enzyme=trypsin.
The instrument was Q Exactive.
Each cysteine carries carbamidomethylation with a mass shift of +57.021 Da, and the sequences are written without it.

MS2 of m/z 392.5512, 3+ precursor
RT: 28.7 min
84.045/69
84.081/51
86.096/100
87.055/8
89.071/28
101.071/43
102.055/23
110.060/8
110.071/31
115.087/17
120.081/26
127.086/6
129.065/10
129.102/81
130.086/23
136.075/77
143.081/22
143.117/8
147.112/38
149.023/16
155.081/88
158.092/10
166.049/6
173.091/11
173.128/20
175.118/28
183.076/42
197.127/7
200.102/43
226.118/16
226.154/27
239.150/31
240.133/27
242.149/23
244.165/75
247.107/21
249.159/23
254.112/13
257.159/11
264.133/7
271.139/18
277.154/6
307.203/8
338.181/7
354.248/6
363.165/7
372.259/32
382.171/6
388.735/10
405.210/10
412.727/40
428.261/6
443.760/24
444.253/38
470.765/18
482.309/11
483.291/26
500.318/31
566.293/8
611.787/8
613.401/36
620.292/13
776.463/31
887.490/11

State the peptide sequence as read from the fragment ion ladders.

Precursor (3+) at m/z 392.5512: neutral mass 1174.632 Da.

y series read C-terminus first; origin at water plus a proton (19.018):
y1 147.112: +128.094 = K
y2 244.165: +97.053 = P
y3 372.259: +128.094 = K
y4 500.318: +128.059 = Q
y5 613.401: +113.083 = L/I
y6 776.463: +163.062 = Y
Interval from the last y ion to the full peptide (MH+): 399.18 = an open gap

Putting the steps together: [gap 399.18]YLQKPK. This is not a full sequence. Each L may be isoleucine.

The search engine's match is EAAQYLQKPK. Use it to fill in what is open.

399.18 = EAAQ (calculated 399.175)
The peptide's calculated mass is 1174.635 Da.

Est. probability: 99%
Peak annotations:
imm E-H2O: 84.045
imm K-NH3: 84.081
imm L/I: 86.096
imm Q: 101.071
a1: 102.055
int(AA-CO): 115.087
y1-H2O: 129.102
y1-NH3: 130.086
imm Y: 136.075
int(AA): 143.081
y1: 147.112
a2: 173.091
b2-H2O: 183.076
int(AQ): 200.102
y2-H2O: 226.154
y4-NH3++: 242.149
y2: 244.165
int(YL-CO): 249.159
b3-H2O: 254.112
int(QK): 257.159
int(AAQ): 271.139
int(YL): 277.154
y5++: 307.203
y3-H2O: 354.248
int(AQY): 363.165
y3: 372.259
b4-H2O: 382.171
y6++: 388.735
int(QYL): 405.210
y7-NH3++: 444.253
y4-H2O: 482.309
y4-NH3: 483.291
y4: 500.318
y5: 613.401
y6: 776.463
y7-NH3: 887.490